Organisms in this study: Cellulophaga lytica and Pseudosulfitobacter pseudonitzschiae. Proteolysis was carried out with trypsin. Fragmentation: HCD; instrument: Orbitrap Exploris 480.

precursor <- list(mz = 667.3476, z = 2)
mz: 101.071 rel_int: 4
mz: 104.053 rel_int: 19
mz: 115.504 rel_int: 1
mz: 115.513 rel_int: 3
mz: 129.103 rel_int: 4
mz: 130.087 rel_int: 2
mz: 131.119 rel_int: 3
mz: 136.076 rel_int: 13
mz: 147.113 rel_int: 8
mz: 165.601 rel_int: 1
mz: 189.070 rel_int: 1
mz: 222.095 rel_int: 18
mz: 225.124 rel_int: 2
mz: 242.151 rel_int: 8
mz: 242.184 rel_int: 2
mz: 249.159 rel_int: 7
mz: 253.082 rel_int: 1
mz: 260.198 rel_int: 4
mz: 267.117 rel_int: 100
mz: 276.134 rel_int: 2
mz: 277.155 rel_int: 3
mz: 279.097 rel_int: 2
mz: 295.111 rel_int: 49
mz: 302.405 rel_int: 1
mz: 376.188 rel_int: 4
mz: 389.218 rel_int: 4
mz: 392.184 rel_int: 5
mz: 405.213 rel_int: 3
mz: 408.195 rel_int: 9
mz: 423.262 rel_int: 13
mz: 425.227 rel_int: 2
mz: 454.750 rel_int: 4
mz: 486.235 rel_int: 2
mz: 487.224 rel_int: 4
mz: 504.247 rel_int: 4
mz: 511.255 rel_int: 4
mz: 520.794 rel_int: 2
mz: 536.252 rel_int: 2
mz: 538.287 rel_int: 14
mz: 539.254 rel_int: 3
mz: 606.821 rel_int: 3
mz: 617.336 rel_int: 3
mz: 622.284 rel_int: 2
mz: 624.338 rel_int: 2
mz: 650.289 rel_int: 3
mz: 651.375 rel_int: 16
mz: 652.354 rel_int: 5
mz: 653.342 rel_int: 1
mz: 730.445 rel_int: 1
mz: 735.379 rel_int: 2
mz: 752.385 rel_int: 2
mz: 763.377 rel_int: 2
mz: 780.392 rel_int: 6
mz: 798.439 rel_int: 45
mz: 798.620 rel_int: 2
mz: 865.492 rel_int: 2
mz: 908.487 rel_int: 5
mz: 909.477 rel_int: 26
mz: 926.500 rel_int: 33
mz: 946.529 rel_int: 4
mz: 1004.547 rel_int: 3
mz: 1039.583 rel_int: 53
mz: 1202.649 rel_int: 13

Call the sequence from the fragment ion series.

With a charge of 2+, the precursor at m/z 667.3476 amounts to 1332.681 Da as a neutral molecule.

y series from the C-terminal end, starting value H2O + H+ (19.018):
y1 147.113: +128.095 = K
y2 260.198: +113.085 = L/I
y3 423.262: +163.064 = Y
y4 538.287: +115.025 = D
y5 651.375: +113.088 = L/I
y6 798.439: +147.064 = F
y7 926.500: +128.061 = Q
y8 1039.583: +113.083 = L/I
y9 1202.649: +163.066 = Y
Step from the final y ion to the whole peptide (MH+): 131.04 = M

b series, read from the N-terminus, starting from a proton (1.007):
b2 295.111: +294.104 = possibly F + M(+15.99), or M + Y
b3 408.195: +113.084 = L/I
b4 536.252: +128.057 = Q

The sequence assigned to this spectrum is MYLQFLDYLK, and its computed mass is 1332.679 Da. These steps cannot tell L from I.

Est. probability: 99%
Peak assignments: 101.071 is Imm-Q | 104.053 is Imm-M | 129.103 is y1-H2O | 130.087 is y1-NH3 | 136.076 is Imm-Y | 147.113 is y1 | 242.151 is int LQ | 249.159 is int YL-CO | 260.198 is y2 | 267.117 is a2 | 276.134 is int QF | 277.155 is int YL | 279.097 is int DY | 295.111 is b2 | 376.188 is int FLD | 389.218 is int LQF | 392.184 is int LDY | 405.213 is int YLQ | 408.195 is b3 | 423.262 is y3 | 454.750 is y7-H2O++ | 504.247 is int QFLD | 536.252 is b4 | 538.287 is y4 | 539.254 is int FLDY | 651.375 is y5 | 798.439 is y6 | 908.487 is y7-H2O | 909.477 is y7-NH3 | 926.500 is y7 | 1039.583 is y8 | 1202.649 is y9